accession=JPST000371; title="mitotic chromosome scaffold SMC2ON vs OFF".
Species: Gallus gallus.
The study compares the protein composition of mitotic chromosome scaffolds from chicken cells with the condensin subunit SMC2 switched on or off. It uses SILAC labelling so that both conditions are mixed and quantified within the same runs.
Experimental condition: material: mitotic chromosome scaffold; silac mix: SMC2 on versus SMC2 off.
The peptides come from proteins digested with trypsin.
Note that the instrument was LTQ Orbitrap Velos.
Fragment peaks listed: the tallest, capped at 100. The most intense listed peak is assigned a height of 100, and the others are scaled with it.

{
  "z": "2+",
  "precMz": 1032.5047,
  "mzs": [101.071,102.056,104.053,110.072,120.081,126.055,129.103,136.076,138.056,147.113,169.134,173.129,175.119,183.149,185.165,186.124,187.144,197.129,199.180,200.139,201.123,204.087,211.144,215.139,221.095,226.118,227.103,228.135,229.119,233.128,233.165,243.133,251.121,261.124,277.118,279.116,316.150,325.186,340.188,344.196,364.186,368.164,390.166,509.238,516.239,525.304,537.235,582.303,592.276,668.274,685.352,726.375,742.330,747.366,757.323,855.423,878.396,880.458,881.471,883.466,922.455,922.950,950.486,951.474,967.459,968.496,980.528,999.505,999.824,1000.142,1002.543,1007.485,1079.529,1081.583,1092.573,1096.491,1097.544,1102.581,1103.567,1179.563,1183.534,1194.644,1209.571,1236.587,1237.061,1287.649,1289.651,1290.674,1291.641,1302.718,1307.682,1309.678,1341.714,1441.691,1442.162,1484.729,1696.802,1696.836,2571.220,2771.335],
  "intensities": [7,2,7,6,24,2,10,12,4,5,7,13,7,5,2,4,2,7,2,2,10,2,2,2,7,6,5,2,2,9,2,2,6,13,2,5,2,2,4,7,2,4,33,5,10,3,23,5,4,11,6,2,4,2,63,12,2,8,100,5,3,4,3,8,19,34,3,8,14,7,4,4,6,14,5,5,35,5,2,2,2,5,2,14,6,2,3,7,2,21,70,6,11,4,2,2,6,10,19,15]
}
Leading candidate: TNGKDPELLEPIPYEFMA (confidence 90%)
Elemental formula: C94H142N20O30S | Precursor mass error: +1.3 ppm | Cleavages seen: 8 of 17 | Taxon: Gallus gallus | Observed mass: 2062.995 Da | Residues the ladder does not order: T1-D5, P6-E7, P11-I12, P13-E15, M17-A18
Peak annotations: immonium E at 102.056, immonium M at 104.053, immonium F at 120.081, immonium Y at 136.076, y2 at 221.095, internal PEL at 340.188, y3 at 368.164, internal PYE at 390.166, b5 at 516.239, internal PYEF at 537.235, internal PYEFM at 668.274, b7 at 742.330, internal PIPYEF at 747.366, y6 at 757.323, b8 at 855.423, b16++ at 922.455, b16++ isotope at 922.950, b9-H2O at 950.486, b9-NH3 at 951.474, y8 at 967.459, b9 at 968.496, b10-H2O at 1079.529, y9 at 1096.491, b10 at 1097.544, y10 at 1209.571, b12-H2O at 1289.651, b12-NH3 at 1290.674, b12 at 1307.682, b15 at 1696.836